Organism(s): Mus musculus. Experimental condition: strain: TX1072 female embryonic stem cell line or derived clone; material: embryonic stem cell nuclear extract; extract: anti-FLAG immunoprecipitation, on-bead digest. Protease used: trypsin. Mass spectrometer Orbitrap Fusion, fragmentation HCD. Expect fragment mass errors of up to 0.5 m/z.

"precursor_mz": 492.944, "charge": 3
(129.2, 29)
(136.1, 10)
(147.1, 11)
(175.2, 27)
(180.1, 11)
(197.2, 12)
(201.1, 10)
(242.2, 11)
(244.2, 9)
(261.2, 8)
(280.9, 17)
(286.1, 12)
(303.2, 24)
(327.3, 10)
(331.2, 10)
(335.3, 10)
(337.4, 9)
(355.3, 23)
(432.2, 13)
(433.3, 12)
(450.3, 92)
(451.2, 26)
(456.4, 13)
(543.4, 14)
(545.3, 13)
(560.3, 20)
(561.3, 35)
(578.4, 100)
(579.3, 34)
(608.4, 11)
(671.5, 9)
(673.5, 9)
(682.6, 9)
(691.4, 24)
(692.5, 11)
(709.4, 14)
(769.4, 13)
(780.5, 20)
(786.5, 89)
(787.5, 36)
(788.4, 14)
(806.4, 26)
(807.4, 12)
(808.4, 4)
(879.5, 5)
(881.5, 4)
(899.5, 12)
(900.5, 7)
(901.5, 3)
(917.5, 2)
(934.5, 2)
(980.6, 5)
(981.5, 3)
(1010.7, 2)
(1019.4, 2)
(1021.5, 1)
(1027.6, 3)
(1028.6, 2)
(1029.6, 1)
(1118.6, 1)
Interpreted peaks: y1 +R = 175.2; y2 +Q = 303.2; y3 +F = 450.3; y4 +Q = 578.4; y5 +L = 691.4; y6 +D = 806.4; y7 +Q = 934.5; y8 +S = 1021.5; b2 +KL = 242.2; b3 +L = 355.3; b4 +T = 456.4; b5 +S = 543.4; b6 +Q = 671.5; b7 +D = 786.5; b8 +L = 899.5; b9 +Q = 1027.6; y3-H2O = 432.2; y4-H2O = 560.3; y5-H2O = 673.5; y7-NH3 = 917.5; b7-NH3 = 769.4; b8-H2O = 881.5; a3 or b6-H2O^2 = 327.3; y4-NH3 or y9^2 = 561.3; y3 isotope = 451.2; y4 isotope = 579.3; y5 isotope = 692.5; b7 isotope = 787.5; y6 isotope = 807.4; b8 isotope = 900.5; b9 isotope = 1028.6
ID: KLLTSQDLQFQR
Reliability: 0.99
Other candidates: none close
Modified residues: none; Molecular formula: C65H109N19O20; Bonds covered: 10 of 11; Protein match: Probable helicase senataxin (Setx, A2AKX3); Organism: Mus musculus; Precursor neutral mass: 1475.810 Da; Residues the ladder does not order: K1-L2